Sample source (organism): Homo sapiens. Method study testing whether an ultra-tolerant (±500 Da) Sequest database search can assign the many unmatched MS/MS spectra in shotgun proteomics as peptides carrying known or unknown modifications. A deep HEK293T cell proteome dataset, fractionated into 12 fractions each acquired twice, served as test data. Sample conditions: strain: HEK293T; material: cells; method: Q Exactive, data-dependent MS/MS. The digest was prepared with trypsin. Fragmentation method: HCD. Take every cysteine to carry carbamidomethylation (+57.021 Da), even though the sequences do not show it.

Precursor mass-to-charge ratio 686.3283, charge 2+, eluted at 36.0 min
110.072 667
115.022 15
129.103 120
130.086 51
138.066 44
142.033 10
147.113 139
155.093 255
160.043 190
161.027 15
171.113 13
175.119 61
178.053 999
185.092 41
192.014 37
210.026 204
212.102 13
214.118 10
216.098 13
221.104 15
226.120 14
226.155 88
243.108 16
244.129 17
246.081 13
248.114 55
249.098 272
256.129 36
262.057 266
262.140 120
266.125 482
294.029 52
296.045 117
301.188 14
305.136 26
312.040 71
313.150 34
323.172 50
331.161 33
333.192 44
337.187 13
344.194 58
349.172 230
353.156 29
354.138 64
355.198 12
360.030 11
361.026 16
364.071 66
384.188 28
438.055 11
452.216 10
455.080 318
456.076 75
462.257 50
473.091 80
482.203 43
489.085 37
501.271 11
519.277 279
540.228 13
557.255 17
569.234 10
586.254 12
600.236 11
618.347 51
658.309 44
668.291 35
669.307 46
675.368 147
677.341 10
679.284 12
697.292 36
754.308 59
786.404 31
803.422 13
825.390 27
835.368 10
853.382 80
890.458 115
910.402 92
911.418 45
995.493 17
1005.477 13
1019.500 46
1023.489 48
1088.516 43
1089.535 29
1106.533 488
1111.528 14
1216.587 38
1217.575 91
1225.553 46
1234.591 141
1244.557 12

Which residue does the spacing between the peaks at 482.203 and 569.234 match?
Gap: 87.031 | Match: serine (S) | Residue mass: 87.032

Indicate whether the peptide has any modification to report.
No, none to report.

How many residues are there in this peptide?
13 residues long.

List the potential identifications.
#1 HQSESQGVGLSDK (firm)

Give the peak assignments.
[(147.113, "y1"), (262.140, "y2"), (349.172, "y3"), (462.257, "y4"), (519.277, "y5"), (618.347, "y6"), (675.368, "y7"), (803.422, "y8"), (890.458, "y9"), (1019.500, "y10"), (1106.533, "y11"), (1234.591, "y12"), (266.125, "b2"), (353.156, "b3"), (482.203, "b4"), (569.234, "b5"), (697.292, "b6"), (754.308, "b7"), (853.382, "b8"), (910.402, "b9"), (1023.489, "b10"), (1225.553, "b12"), (129.103, "y1-H2O"), (130.086, "y1-NH3"), (244.129, "y2-H2O"), (331.161, "y3-H2O"), (501.271, "y5-H2O"), (786.404, "y8-NH3"), (1088.516, "y11-H2O"), (1216.587, "y12-H2O"), (1217.575, "y12-NH3"), (248.114, "b2-H2O"), (249.098, "b2-NH3"), (679.284, "b6-H2O"), (835.368, "b8-H2O"), (1005.477, "b10-H2O"), (825.390, "a8"), (995.493, "a10"), (171.113, "int(GL)"), (214.118, "int(GVG)"), (216.098, "int(QS)"), (110.072, "imm. H")]

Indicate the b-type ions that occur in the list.
b2, b3, b4, b5, b6, b7, b8, b9, b10 and b12.

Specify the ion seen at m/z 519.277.
The signal at m/z 519.277 is annotated y5: the last 5 residues (GLSDK), charge 1+.

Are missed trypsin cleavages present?
Zero.

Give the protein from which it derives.
Breast cancer type 1 susceptibility protein (BRCA1, P38398), residues 1326 to 1338.